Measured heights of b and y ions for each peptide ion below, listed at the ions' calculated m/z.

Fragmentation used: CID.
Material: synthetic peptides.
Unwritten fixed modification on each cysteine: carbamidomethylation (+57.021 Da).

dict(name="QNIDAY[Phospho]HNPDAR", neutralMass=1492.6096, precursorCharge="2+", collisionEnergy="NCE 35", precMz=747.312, ions=[(246.156, 100, "y2"), (355.172, 11, "y6(2+)"), (356.193, 3, "b3"), (458.236, 28, "y4"), (471.220, 6, "b4"), (476.687, 2, "y7(2+)"), (512.206, 47, "y8(2+)"), (518.698, 5, "b8(2+)"), (542.257, 6, "b5"), (567.224, 2, "b9(2+)"), (569.719, 26, "y9(2+)"), (572.279, 19, "y5"), (626.261, 17, "y10(2+)"), (660.256, 5, "b11(2+)"), (683.283, 83, "y11(2+)"), (709.338, 21, "y6"), (785.287, 3, "b6"), (952.367, 14, "y7"), (1023.404, 27, "y8"), (1036.388, 5, "b8"), (1133.441, 3, "b9"), (1138.431, 15, "y9"), (1248.468, 15, "b10"), (1251.515, 8, "y10"), (1319.505, 1, "b11")])

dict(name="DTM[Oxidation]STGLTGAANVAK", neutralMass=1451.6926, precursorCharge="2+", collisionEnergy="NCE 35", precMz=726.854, ions=[(218.150, 7, "y2"), (317.218, 6, "y3"), (364.117, 13, "b3"), (431.261, 31, "y4"), (451.149, 8, "b4"), (502.298, 34, "y5"), (545.299, 2, "y12(2+)"), (552.197, 14, "b5"), (573.336, 25, "y6"), (609.218, 13, "b6"), (618.816, 36, "y13(2+)"), (630.357, 100, "y7"), (669.340, 14, "y14(2+)"), (731.405, 4, "y8"), (823.350, 45, "b8"), (844.489, 25, "y9"), (880.372, 7, "b9"), (901.510, 93, "y10"), (951.409, 18, "b10"), (1002.558, 21, "y11"), (1022.446, 24, "b11"), (1089.590, 31, "y12"), (1136.489, 10, "b12"), (1235.557, 29, "b13"), (1236.625, 13, "y13"), (1306.594, 16, "b14")])

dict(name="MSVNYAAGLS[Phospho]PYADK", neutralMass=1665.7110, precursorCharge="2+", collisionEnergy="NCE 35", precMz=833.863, ions=[(262.140, 7, "y2"), (318.148, 2, "b3"), (333.177, 12, "y3"), (432.191, 8, "b4"), (496.240, 7, "y4"), (501.221, 5, "y9(2+)"), (593.293, 78, "y5"), (595.254, 15, "b5"), (666.292, 17, "b6"), (675.292, 10, "y12(2+)"), (724.826, 12, "y13(2+)"), (737.329, 19, "b7"), (760.291, 96, "y6"), (768.343, 4, "y14(2+)"), (794.350, 7, "b8"), (873.375, 13, "y7"), (907.434, 20, "b9"), (930.397, 100, "y8"), (1001.434, 89, "y9"), (1072.471, 68, "y10"), (1074.433, 3, "b10"), (1235.534, 19, "y11"), (1334.549, 3, "b12"), (1349.577, 20, "y12"), (1405.586, 6, "b13"), (1448.646, 1, "y13"), (1520.613, 7, "b14")])

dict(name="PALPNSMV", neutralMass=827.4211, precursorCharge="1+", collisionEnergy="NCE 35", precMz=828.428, ions=[(282.181, 2, "b3"), (336.159, 2, "y3"), (379.234, 2, "b4"), (450.202, 1, "y4"), (493.277, 4, "b5"), (547.254, 100, "y5"), (580.309, 8, "b6"), (660.339, 29, "y6"), (711.349, 41, "b7"), (731.376, 2, "y7")])

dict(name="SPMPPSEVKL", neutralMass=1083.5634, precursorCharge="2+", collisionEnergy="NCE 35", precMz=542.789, ions=[(185.092, 4, "b2"), (260.197, 7, "y2"), (288.174, 1, "y5(2+)"), (316.133, 8, "b3"), (336.700, 4, "y6(2+)"), (359.265, 9, "y3"), (385.226, 14, "y7(2+)"), (413.185, 6, "b4"), (450.747, 55, "y8(2+)"), (477.242, 21, "b9(2+)"), (488.308, 1, "y4"), (499.273, 7, "y9(2+)"), (510.238, 4, "b5"), (597.270, 1, "b6"), (672.393, 15, "y6"), (726.313, 10, "b7"), (769.445, 100, "y7"), (825.381, 21, "b8"), (900.486, 14, "y8"), (953.476, 5, "b9")])